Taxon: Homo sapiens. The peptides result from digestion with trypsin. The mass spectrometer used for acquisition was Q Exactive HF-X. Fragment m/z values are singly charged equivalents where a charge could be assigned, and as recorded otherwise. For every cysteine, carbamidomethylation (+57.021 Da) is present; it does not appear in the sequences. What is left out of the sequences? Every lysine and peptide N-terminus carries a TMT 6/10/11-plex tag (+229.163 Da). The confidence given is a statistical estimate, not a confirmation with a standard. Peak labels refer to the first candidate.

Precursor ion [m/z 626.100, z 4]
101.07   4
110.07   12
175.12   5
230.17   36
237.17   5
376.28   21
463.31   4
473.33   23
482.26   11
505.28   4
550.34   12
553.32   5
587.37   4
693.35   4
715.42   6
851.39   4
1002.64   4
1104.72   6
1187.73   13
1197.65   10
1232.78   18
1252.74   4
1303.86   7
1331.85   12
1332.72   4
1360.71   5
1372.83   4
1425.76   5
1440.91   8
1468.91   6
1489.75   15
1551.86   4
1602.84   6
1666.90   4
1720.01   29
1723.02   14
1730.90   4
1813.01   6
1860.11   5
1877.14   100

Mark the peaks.
376.28 y1+ +K, 473.33 y2+ +P, 237.17 y2++, 587.37 y3+ +N, 482.26 b2+ +HD, 693.35 b4+ +PN, 1197.65 b6+ +M(ox)K, 1360.71 b7+ +Y, 1489.75 b8+ +E, 1602.84 b9+ +L, 1730.90 b10+ +Q, 1425.76 b8-CH4SO+, 1666.90 b10-CH4SO+, 1332.72 a7+, 101.07 imm(Q), 110.07 imm(H), 230.17 cleaved tag

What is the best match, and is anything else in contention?
HDPNM(ox)KYELQLANPK
Match confidence: 0.99

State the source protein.
Pre-mRNA-processing-splicing factor 8 (PRPF8, Q6P2Q9), residues 2288 to 2302.